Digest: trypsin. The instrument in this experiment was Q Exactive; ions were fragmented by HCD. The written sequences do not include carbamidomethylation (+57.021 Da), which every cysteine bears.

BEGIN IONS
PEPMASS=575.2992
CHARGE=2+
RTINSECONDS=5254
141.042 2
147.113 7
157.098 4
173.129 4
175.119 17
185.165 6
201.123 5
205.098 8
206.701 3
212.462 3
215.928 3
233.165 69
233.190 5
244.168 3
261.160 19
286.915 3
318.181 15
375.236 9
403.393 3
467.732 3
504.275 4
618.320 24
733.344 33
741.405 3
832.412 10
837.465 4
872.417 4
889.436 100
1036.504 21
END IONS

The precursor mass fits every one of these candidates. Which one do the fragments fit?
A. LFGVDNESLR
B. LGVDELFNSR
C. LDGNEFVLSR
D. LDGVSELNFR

A - LFGVDNESLR. b and y ions with a match: 10 for A, 2 for B, 3 for C and 2 for D.

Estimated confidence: near certain, 99%
Fragment annotation: 889.436 [y(8)+], 233.165 [a(2)+], 733.344 [y(6)+], 618.320 [y(5)+], 1036.504 [y(9)+], 261.160 [b(2)+], 175.119 [y(1)+], 318.181 [b(3)+], 832.412 [y(7)+], 375.236 [y(3)+], 205.098 [internal FG], 201.123 [internal SL], 504.275 [y(4)+], 872.417 [y(8)-NH3+], 157.098 [internal GV], 173.129 [internal SL-CO]